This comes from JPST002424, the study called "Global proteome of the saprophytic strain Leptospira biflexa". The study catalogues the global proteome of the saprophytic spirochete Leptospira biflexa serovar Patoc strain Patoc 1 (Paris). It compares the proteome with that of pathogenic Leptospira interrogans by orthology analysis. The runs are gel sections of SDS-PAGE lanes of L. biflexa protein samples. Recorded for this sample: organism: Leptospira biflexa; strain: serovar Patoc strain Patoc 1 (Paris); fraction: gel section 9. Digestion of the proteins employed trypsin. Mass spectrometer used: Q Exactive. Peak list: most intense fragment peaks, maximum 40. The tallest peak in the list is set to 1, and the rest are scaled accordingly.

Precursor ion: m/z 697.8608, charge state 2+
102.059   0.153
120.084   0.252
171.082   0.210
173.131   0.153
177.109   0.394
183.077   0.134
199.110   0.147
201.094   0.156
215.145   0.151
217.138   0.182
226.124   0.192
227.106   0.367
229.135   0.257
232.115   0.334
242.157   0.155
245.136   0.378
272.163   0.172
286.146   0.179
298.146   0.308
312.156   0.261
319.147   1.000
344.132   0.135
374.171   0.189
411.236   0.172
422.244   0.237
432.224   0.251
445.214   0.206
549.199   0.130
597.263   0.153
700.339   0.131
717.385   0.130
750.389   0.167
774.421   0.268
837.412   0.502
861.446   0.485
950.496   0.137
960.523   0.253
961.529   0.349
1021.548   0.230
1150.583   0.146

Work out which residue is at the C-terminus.
K, that is, lysine.

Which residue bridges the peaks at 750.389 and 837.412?
Gap of 87.023 observed, consistent with residue mass 87.032 for serine (S).

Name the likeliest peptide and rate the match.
{"FPEALSEQAQFK": 0.99}

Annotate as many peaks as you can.
102.059 (E immonium), 120.084 (a1), 217.138 (a2), 245.136 (b2), 272.163 (internal ALS), 298.146 (internal PEA), 374.171 (b3), 422.244 (y3), 445.214 (b4), 750.389 (y6), 837.412 (y7), 950.496 (y8), 1021.548 (y9), 1150.583 (y10)

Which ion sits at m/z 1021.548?
The peak at m/z 1021.548 belongs to y9, i.e. the last 9 residues (ALSEQAQFK), charge 1+.

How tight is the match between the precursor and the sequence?
That is an error of +13.8 ppm, since the calculated m/z is 697.8512.

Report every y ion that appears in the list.
y3, y6, y7, y8, y9 and y10.

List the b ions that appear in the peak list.
b2, b3 and b4.